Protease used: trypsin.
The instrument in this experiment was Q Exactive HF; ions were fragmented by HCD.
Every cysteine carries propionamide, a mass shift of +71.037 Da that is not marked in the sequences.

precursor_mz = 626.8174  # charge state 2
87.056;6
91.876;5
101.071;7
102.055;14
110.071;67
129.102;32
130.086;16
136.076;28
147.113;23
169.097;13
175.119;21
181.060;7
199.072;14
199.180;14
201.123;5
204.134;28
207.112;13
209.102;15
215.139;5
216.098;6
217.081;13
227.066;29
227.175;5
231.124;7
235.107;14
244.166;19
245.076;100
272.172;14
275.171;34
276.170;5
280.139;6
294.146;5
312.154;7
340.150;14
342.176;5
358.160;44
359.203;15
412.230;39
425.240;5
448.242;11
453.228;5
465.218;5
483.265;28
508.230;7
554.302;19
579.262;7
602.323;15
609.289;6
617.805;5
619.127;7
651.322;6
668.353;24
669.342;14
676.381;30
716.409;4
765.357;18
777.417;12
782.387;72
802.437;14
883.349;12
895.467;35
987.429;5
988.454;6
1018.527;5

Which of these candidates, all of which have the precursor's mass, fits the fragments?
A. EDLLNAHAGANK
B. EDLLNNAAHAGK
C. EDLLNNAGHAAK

B. Matched fragment ions of the b and y series: 7 for A, 12 for B and 9 for C.

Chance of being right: 0.99
What each peak is:
- 245.076: b2
- 782.387: y8
- 110.071: Imm-H
- 358.160: b3
- 412.230: y4
- 895.467: y9
- 275.171: y3
- 129.102: y1-H2O
- 227.066: b2-H2O
- 483.265: y5
- 204.134: y2
- 668.353: y7
- 147.113: y1
- 554.302: y6
- 765.357: y8-NH3
- 130.086: y1-NH3
- 209.102: int AH
- 199.180: int LL-CO
- 340.150: b3-H2O
- 102.055: a1
- 217.081: a2
- 448.242: y9^2+
- 651.322: y7-NH3
- 87.056: Imm-N
- 280.139: int AAH
- 453.228: b4-H2O
- 342.176: int LNN
- 227.175: int LL
- 617.805: p-H2O^2+